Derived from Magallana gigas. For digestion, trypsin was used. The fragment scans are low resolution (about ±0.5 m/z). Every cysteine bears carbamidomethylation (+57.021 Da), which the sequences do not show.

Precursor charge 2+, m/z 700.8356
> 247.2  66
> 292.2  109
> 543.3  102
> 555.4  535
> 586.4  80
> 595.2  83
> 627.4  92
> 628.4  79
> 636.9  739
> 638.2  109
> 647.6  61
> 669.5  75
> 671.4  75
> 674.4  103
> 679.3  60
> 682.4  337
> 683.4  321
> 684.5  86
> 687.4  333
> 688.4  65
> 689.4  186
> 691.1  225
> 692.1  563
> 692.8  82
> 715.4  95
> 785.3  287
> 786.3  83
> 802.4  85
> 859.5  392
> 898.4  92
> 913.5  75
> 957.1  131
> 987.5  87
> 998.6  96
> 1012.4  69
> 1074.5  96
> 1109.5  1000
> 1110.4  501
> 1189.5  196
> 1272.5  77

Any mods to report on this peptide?
No modification to report.

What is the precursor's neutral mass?
(m/z − 1.00728) × 2 = 1399.657 Da.

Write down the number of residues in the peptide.
11 residues in total.

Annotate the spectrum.
627.4 → y(4)
785.3 → y(6) +SA
898.4 → y(7) +L
1012.4 → y(8) +N
1109.5 → y(9) +P
555.4 → y(9) 2+
1272.5 → y(10) +Y
636.9 → y(10) 2+
292.2 → b(2) +KY
692.1 → prec-H2O 2+
692.8 → prec-NH3 2+
786.3 → y(6) isotope
1110.4 → y(9) isotope

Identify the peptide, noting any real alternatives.
KYPNLSAYCER (prob. 98%)

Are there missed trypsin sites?
1 in total, after K1.